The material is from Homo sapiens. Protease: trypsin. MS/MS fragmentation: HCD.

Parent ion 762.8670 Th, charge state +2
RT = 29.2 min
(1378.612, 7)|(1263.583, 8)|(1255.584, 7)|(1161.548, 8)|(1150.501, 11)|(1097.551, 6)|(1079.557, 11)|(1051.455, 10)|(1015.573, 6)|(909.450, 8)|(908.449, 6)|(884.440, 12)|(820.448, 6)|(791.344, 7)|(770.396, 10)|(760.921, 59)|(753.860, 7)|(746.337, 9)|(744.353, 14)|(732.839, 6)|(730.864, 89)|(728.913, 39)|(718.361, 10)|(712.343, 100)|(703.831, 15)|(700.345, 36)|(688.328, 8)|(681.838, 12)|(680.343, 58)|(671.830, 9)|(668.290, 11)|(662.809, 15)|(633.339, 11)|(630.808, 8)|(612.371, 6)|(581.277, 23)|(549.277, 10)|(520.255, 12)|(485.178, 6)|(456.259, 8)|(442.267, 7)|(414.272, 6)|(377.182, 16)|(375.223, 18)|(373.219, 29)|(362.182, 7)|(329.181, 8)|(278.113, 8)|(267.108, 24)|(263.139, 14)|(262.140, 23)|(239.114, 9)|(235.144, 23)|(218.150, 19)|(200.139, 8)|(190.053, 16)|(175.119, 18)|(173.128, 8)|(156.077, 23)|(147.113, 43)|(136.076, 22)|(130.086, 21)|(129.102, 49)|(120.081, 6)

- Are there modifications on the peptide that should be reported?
  Yes, it has oxidation on M7.

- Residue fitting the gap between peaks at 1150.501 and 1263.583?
  The observed gap, 113.082, agrees with the residue mass of leucine or isoleucine (L/I), 113.084.

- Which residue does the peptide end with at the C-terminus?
  Lysine, written K.

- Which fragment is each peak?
  - 147.113: y1
- 262.140: y2
- 375.223: y3
- 662.809: y11^2
- 688.328: b6
- 1150.501: b10
- 1263.583: b11
- 1378.612: b12
- 129.102: y1-H2O
- 130.086: y1-NH3
- 630.808: y11-CH4SO^2
- 173.128: a2
- 730.864: parent-CH4SO^2
- 753.860: parent-H2O^2

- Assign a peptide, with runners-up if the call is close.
  SLSREDM[Oxidation]ESVLDK [0.99]

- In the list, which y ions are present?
  y1, y2, y3 and y11.

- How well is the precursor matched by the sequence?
  Using the theoretical m/z of 762.8641, one obtains an error of +3.7 ppm.

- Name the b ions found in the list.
  b6, b10, b11 and b12.

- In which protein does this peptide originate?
  Signal recognition particle receptor subunit alpha (SRPRA, P08240), residues 332 to 344.